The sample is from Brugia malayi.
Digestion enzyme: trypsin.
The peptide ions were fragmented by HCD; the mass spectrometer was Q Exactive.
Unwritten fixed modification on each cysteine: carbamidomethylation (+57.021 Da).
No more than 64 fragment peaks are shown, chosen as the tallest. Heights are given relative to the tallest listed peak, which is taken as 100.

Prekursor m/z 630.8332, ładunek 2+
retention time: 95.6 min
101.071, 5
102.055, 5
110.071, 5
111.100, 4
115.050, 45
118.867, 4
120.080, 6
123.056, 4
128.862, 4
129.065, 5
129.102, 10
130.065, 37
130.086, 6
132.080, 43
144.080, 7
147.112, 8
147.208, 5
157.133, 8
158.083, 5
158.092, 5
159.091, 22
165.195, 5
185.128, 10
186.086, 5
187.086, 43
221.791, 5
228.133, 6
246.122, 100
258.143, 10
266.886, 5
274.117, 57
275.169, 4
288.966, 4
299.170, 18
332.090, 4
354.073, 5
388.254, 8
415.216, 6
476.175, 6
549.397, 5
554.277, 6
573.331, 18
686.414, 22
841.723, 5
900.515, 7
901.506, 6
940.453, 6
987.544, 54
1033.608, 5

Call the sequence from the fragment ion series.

The precursor at m/z 630.8332 with charge 2+ has a neutral mass of 1259.652 Da.

y ladder (C-terminus first), start = water + proton (19.018):
y1 147.112: +128.094 = K
y2 275.169: +128.057 = Q
y3 388.254: +113.085 = L/I
y5 573.331: +185.077 = a gap that may be A + N, or G + Q (this step gives no order)
y6 686.414: +113.083 = L/I
y8 900.515: +214.101 = a gap that may be D + V (this step gives no order)
y9 987.544: +87.029 = S
Last y -> MH+ (whole peptide): 273.12 = a gap that may be C(+57.02) + L/I, or S + W (this step gives no order)

b ions in order from the N-terminus, measured from a proton (1.007):
b2 274.117: +273.110 = a gap that may be C(+57.02) + L/I, or S + W (this step gives no order)
b4 476.175: +202.058 = a gap that may be A + M, or D + S (this step gives no order)

Between the cleavages of b 476.175 and y 900.515, by the precursor mass: 115.02 = D
Between the cleavages of b 476.175 and y 686.414, by the precursor mass: 99.08 = V

Combined: (273.110 Da)SDVL(185.077 Da)LQK. These steps give only the mass of each gap. Any L could be I.

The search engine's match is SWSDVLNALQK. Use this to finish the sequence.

The gap of 273.110 is SW, calculated 273.111.
The gap of 185.077 is NA, calculated 185.080.
Peptide mass: 1259.651 Da (calculated).

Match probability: 0.99
Peak annotations:
m/z 246.122: a2
m/z 274.117: b2
m/z 987.544: y9
m/z 686.414: y6
m/z 159.091: imm(W)
m/z 299.170: int LNA
m/z 573.331: y5
m/z 185.128: int AL
m/z 258.143: y2-NH3
m/z 129.102: y1-H2O
m/z 157.133: int AL-CO
m/z 147.112: y1
m/z 388.254: y3
m/z 900.515: y8
m/z 476.175: b4
m/z 130.086: y1-NH3
m/z 228.133: int LN
m/z 415.216: int SDVL
m/z 186.086: int NA
m/z 101.071: imm(Q)
m/z 158.092: int NA-CO
m/z 275.169: y2